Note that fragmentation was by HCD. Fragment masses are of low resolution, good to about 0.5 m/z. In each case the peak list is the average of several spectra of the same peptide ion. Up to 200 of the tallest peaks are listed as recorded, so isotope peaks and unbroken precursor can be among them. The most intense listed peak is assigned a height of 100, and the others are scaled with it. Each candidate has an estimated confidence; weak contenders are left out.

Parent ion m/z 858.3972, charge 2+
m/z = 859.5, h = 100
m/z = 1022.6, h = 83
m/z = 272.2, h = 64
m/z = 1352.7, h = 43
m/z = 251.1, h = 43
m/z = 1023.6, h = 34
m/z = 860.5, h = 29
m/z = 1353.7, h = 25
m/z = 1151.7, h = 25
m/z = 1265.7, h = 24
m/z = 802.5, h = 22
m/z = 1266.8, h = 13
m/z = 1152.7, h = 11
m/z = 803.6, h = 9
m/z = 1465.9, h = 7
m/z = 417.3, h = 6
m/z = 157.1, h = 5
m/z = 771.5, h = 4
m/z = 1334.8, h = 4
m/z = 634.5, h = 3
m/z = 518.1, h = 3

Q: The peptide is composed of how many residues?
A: It has 15 residues.

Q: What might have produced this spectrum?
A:
1. SYLSNEYGSSINEPR: 99%

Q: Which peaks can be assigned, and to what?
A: y1-H2O (157.1), b2 (251.1), y2 (272.2), b14^2 (771.5), y7 (802.5), y7 isotope (803.6), y9 (1022.6), y9 isotope (1023.6), y10 (1151.7), y10 isotope (1152.7), y11 (1265.7), y11 isotope (1266.8), y12-H2O (1334.8), y12 (1352.7), y12 isotope (1353.7), y13 (1465.9)

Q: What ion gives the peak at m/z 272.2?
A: The peak at m/z 272.2 is assigned to y2, which represents the last 2 residues (PR), charge 1+.

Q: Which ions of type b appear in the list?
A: b2 and b14.

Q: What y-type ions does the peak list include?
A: y2, y7, y9, y10, y11, y12 and y13.